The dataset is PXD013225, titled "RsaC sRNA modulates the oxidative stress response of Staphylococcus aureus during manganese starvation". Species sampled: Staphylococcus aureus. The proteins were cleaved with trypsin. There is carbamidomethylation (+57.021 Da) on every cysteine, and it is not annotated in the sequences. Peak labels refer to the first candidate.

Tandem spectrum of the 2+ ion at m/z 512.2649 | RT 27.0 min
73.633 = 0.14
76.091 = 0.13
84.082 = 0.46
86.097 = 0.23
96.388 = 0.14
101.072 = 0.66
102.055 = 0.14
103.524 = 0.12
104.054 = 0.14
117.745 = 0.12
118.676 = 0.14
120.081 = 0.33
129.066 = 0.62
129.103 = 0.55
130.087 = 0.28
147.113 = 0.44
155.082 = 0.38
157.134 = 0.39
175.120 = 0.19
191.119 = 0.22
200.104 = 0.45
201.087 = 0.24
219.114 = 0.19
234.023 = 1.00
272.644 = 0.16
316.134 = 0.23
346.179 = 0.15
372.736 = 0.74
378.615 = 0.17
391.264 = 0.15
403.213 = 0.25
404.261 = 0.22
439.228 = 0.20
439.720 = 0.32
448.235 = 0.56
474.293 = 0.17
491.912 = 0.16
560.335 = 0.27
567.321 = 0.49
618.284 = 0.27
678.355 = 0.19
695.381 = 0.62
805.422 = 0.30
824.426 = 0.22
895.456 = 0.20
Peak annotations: 84.082 -> imm(K-NH3) | 101.072 -> a2 | 102.055 -> imm(E) | 129.066 -> b2 | 129.103 -> y1-H2O | 130.087 -> y1-NH3 | 147.113 -> y1 | 200.104 -> b3 | 404.261 -> y3 | 439.228 -> y7-H2O++ | 439.720 -> y7-NH3++ | 448.235 -> y7++ | 567.321 -> y4 | 678.355 -> y5-NH3 | 695.381 -> y5 | 824.426 -> y6 | 895.456 -> y7
Top hit: GAAEQYTRK [high]
Elemental formula: C43H70N14O15
Error: +0.7 ppm
Explained intensity: 48%
Backbone bonds with an ion: 6 of 8
Organism: Staphylococcus aureus
Observed mass: 1022.515 Da